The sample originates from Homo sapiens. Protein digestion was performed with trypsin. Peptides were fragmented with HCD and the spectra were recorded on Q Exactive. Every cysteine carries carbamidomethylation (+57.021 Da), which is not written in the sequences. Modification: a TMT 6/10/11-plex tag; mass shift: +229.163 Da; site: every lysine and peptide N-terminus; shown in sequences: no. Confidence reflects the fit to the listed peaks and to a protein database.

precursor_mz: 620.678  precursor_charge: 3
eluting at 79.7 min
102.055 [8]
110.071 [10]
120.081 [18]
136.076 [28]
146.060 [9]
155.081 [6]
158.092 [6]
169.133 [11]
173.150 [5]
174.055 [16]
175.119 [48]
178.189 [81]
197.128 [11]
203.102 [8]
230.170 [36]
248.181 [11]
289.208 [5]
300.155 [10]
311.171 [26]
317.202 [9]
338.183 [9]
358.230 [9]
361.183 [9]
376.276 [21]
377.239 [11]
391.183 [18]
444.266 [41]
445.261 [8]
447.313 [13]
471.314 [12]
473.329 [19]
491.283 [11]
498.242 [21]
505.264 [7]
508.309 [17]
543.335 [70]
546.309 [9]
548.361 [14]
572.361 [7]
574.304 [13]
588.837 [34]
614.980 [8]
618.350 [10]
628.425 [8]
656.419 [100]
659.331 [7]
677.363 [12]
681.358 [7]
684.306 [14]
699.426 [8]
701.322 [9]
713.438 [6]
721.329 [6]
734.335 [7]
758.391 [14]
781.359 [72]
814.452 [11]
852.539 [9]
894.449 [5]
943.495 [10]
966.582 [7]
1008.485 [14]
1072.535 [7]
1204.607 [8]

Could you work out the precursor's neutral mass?
The neutral mass is 1859.012 Da, from (m/z − 1.00728) × 3.

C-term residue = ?
Arginine, symbol R.

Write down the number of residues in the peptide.
15 amino acid residues.

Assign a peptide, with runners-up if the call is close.
VDVIPVNLPGEHGQ(deam)R
How sure: 98%
Not ruled out: -

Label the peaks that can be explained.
{"656.419": "b4", "781.359": "y7", "543.335": "b3", "175.119": "y1", "444.266": "b2", "230.170": "whole tag", "311.171": "int(PVN)", "498.242": "y4", "391.183": "y7^2", "1008.485": "y9", "684.306": "y6", "169.133": "int(PV-28)", "197.128": "int(PV)", "110.071": "immonium H", "361.183": "y3", "852.539": "b6", "628.425": "a4", "1204.607": "y11", "102.055": "immonium E", "966.582": "b7", "155.081": "int(PG)", "158.092": "y1-17", "894.449": "y8"}

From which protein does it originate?
Fibronectin (FN1, P02751), residues 939 to 953.

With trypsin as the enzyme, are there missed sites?
No.

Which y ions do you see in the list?
y1, y3, y4, y6, y7, y8, y9 and y11.

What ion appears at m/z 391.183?
m/z 391.183, ion y7^2, the last 7 residues (PGEHGQR), charge 2+.